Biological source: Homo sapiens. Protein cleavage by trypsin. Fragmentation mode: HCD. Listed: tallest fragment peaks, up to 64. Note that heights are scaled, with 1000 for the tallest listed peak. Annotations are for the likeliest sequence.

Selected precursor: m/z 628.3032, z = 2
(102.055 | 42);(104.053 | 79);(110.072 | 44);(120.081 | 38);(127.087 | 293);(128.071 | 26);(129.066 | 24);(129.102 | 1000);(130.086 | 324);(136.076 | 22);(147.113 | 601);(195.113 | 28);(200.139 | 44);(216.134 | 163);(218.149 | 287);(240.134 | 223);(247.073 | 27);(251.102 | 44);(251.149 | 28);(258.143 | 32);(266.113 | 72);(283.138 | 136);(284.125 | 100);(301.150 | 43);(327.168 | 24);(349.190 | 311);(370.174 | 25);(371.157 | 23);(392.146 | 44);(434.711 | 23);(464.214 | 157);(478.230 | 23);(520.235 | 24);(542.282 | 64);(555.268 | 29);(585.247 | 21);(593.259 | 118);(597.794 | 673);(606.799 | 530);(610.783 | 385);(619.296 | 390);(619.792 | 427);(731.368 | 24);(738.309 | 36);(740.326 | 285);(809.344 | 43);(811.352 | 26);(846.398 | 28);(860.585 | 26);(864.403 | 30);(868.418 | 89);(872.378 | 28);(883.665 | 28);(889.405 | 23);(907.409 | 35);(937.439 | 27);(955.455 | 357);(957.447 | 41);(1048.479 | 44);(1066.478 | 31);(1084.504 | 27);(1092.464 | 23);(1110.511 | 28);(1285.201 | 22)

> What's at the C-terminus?
It is lysine (K).

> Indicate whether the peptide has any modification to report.
Yes, as follows: carbamylation on the N-terminus.

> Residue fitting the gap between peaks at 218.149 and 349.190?
The difference is 131.041, which corresponds to methionine (M), residue mass 131.040.

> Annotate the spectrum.
147.11 -> y1 +K; 218.15 -> y2 +A; 349.19 -> y3 +M; 464.21 -> y4 +D; 593.26 -> y5 +E; 740.33 -> y6 +F; 868.42 -> y7 +K; 434.71 -> y7++; 955.46 -> y8 +S; 478.23 -> y8++; 542.28 -> y9++ +K; 301.15 -> b2 +(carb)-EK; 907.41 -> b7; 129.10 -> y1-H2O; 130.09 -> y1-NH3; 200.14 -> y2-H2O; 937.44 -> y8-H2O; 283.14 -> b2-H2O; 284.13 -> b2-NH3; 370.17 -> b3-H2O; 371.16 -> b3-NH3; 889.41 -> b7-H2O; 1092.46 -> b9-NH3; 619.30 -> prec-H2O++; 619.79 -> prec-NH3++; 216.13 -> internal-KS; 247.07 -> internal-DM; 392.15 -> internal-FED; 520.24 -> internal-KFED; 102.06 -> E immonium; 104.05 -> M immonium; 120.08 -> F immonium

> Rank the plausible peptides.
(carb)-EKSKFEDMAK - 0.99